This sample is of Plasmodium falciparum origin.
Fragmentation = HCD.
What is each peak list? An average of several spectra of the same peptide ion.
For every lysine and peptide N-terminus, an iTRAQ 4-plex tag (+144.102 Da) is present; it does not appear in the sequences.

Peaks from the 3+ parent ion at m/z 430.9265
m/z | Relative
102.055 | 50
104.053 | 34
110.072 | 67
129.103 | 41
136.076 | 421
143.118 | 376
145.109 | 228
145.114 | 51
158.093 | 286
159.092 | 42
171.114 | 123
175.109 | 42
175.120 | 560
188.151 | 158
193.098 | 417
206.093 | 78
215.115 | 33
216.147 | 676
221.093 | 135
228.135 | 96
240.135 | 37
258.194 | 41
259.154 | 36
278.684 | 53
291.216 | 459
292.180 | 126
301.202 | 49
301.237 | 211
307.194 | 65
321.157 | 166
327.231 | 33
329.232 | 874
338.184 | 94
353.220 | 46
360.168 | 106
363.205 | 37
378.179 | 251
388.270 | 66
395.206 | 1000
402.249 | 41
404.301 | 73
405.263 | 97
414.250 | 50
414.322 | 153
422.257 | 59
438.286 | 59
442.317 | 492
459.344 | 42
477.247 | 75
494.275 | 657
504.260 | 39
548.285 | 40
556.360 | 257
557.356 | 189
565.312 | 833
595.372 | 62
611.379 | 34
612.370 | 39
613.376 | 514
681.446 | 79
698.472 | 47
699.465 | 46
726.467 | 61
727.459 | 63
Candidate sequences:
  AILNGLAVGYR | near certain
PTMs: only the fixed ones | Chemical formula: C56[13C]3H99N16[15N]O15 | Intensity explained: 80% | Cleavages seen: 10 of 10 | Source protein: DNA/RNA-binding protein ALBA4 (ALBA4, A0A5K1K8Y8) | Taxon: Plasmodium falciparum | Order taken from the database: none
Annotation: 136.076 [Imm-Y], 143.118 [int GL-CO], 145.109 [intact tag], 158.093 [y_1-NH3], 171.114 [int GL], 175.120 [y_1], 188.151 [a_1], 193.098 [int GY-CO], 216.147 [b_1], 221.093 [int GY], 228.135 [int LN], 301.237 [a_2], 321.157 [y_2-NH3], 329.232 [b_2], 338.184 [y_2], 378.179 [y_3-NH3], 395.206 [y_3], 414.322 [a_3], 442.317 [b_3], 477.247 [y_4-NH3], 494.275 [y_4], 548.285 [y_5-NH3], 556.360 [b_4], 557.356 [b_4 isotope], 565.312 [y_5], 595.372 [b_5-H2O], 613.376 [b_5], 698.472 [a_6], 726.467 [b_6]